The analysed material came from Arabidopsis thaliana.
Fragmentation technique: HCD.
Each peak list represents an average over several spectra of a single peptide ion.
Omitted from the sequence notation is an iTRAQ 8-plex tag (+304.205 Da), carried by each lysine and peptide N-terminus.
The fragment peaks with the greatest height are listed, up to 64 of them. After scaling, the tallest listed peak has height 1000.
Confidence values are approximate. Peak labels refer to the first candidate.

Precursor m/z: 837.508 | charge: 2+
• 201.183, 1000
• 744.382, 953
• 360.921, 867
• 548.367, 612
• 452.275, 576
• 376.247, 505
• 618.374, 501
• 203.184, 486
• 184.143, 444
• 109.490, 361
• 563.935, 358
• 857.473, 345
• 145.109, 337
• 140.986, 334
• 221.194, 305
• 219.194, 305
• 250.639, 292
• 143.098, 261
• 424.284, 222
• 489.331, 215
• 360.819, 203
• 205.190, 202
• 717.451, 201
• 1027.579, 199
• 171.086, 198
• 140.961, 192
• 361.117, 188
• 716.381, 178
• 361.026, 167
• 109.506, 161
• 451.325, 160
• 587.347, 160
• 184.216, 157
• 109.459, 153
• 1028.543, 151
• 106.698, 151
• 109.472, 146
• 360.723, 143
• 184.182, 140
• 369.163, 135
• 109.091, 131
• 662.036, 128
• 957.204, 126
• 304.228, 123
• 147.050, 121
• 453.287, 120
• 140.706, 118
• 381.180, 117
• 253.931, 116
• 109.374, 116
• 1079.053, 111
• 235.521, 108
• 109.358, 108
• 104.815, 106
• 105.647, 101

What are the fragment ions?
[(744.382, "b3"), (548.367, "y2"), (452.275, "b1"), (857.473, "b4"), (424.284, "a1"), (1027.579, "b6"), (716.381, "a3"), (451.325, "y1"), (587.347, "a2"), (453.287, "b1 isotope")]

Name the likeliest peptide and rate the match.
FYEILGVPK, 0.99

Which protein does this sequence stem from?
Chaperone protein dnaJ 3 (ATJ3, Q94AW8), residues 15 to 23; number of other genes with the same peptide: 1.

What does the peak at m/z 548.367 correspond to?
m/z 548.367 is due to y2, that is, the last 2 residues (PK), charge 1+.

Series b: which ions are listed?
b1, b3, b4 and b6.

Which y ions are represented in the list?
y1 and y2.